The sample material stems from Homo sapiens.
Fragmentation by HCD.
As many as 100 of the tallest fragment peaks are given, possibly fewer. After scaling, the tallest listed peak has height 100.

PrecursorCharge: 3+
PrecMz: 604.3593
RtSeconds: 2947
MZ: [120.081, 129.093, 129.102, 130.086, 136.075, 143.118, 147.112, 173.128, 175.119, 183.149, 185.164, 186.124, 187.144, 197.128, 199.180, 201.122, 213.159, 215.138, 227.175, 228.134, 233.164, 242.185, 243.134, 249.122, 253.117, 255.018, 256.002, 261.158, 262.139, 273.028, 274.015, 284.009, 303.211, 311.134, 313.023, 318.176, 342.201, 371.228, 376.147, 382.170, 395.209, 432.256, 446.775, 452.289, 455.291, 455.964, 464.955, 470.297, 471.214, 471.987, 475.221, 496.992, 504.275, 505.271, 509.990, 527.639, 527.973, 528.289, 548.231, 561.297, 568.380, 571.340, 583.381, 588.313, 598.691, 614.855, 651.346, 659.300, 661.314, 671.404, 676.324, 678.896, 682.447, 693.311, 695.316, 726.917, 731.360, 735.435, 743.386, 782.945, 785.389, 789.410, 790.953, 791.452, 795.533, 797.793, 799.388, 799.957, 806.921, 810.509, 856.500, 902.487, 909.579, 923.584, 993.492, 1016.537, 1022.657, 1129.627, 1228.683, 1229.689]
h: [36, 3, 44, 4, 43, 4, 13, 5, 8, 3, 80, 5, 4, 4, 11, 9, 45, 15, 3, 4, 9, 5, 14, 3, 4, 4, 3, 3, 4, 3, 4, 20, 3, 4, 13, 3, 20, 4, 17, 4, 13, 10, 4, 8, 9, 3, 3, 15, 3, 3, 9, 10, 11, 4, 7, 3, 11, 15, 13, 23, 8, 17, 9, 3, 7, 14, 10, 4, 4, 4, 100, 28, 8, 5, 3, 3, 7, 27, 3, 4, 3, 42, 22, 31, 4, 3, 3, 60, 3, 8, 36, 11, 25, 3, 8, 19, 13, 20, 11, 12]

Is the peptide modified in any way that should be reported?
The answer is no.

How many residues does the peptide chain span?
Number of residues: 15.

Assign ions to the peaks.
147.112 y1 +K, 303.211 y2 +R, 432.256 y3 +E, 561.297 y4 +E, 676.324 y5 +D, 789.410 y6 +I, 395.209 y6(2+), 902.487 y7 +L, 1016.537 y8 +N, 1129.627 y9 +I, 1228.683 y10 +V, 614.855 y10(2+), 678.896 y11(2+) +K, 799.957 y13(2+) +NK, 213.159 b2 +LV, 455.291 b4 +NK, 583.381 b5 +K, 795.533 b7 +VI, 909.579 b8 +N, 1022.657 b9 +L, 568.380 b10(2+) +I, 129.102 y1-H2O, 130.086 y1-NH3, 659.300 y5-NH3, 790.953 y13-H2O(2+), 791.452 y13-NH3(2+), 185.164 a2, 598.691 prec-NH3(3+), 199.180 internal LI-CO, 227.175 internal LI, 228.134 internal IN, 342.201 internal LID, 1229.689 y10 13C

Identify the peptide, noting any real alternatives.
1. LVNKKVINLIDEERK	99%

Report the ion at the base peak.
m/z 676.324 represents y5, namely the last 5 residues (DEERK), charge 1+.

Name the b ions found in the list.
b2, b4, b5, b7, b8, b9 and b10.

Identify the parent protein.
Thioredoxin domain-containing protein 3 (NME8, Q8N427), residues 105 to 119.